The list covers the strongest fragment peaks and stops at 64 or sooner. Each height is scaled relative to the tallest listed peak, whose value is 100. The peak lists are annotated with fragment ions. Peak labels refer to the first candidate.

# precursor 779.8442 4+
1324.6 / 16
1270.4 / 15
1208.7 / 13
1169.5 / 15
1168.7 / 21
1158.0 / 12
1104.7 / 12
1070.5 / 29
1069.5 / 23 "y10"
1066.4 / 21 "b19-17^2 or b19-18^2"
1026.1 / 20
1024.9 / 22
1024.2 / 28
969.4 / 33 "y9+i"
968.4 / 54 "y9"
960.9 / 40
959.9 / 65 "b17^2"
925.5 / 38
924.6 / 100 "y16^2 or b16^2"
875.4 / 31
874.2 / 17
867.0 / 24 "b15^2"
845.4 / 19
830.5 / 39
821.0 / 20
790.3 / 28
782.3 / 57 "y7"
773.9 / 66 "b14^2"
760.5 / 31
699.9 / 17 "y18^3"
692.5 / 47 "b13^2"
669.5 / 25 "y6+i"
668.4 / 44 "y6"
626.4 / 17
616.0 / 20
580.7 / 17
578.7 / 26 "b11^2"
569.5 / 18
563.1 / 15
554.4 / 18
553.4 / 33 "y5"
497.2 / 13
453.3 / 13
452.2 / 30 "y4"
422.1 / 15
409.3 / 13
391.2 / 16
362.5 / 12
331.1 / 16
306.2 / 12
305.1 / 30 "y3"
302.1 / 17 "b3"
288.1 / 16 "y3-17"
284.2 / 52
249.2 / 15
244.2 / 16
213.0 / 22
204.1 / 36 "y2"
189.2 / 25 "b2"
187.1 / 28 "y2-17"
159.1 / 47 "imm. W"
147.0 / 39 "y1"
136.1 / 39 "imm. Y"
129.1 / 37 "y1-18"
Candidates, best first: {"STIYTGSHDGHINYWDAETGENDTFTGK": 0.99}
PTMs: none | Molecular formula: C135H190N36O50 | Error: +1.5 ppm | Intensity explained: 55% | Bond coverage: 17 of 27 | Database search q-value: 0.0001 | Measured neutral mass: 3115.348 Da | Order taken from the database: S1-T2, Y4-G10, I12-N13, D16-A17, G20-E21

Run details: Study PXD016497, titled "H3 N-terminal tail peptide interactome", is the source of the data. The sample was taken from Xenopus laevis. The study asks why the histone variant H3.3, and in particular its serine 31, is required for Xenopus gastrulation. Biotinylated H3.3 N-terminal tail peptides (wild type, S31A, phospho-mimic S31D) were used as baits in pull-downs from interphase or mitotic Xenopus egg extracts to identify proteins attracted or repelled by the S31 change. Sample conditions: material: egg extract; extract: biotinylated H3.3 N-terminal tail peptide pull-down, streptavidin beads. The protein sample was treated with trypsin for digestion. Instrument and fragmentation method: Orbitrap Fusion, HCD. Low-resolution MS/MS; allow 0.5 m/z on fragment masses.